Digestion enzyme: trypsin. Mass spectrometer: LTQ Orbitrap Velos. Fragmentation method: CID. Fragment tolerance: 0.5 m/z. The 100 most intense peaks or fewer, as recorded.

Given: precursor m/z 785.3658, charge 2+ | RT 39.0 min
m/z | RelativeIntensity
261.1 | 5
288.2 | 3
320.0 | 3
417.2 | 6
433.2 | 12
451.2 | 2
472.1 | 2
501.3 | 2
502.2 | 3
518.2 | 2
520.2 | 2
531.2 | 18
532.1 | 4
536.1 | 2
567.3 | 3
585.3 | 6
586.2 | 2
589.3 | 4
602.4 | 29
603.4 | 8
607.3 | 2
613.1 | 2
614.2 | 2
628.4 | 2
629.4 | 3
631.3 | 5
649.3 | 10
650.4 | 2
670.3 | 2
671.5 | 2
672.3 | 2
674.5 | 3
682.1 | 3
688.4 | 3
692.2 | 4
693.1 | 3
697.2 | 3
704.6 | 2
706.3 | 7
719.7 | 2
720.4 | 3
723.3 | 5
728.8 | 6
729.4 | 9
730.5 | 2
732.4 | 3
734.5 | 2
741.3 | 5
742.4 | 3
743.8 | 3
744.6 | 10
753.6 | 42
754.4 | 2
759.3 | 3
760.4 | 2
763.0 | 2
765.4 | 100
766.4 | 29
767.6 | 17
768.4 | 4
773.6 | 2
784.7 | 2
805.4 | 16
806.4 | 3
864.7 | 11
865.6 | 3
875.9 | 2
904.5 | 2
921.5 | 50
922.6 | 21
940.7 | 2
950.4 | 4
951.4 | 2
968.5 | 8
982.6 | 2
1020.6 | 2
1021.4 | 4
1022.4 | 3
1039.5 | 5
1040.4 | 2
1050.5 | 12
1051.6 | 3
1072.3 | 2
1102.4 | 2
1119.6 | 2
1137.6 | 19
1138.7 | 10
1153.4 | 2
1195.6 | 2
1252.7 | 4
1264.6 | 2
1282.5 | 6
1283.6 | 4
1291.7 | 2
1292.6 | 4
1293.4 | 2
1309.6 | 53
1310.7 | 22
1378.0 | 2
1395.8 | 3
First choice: none found
Measured neutral mass: 1568.717 Da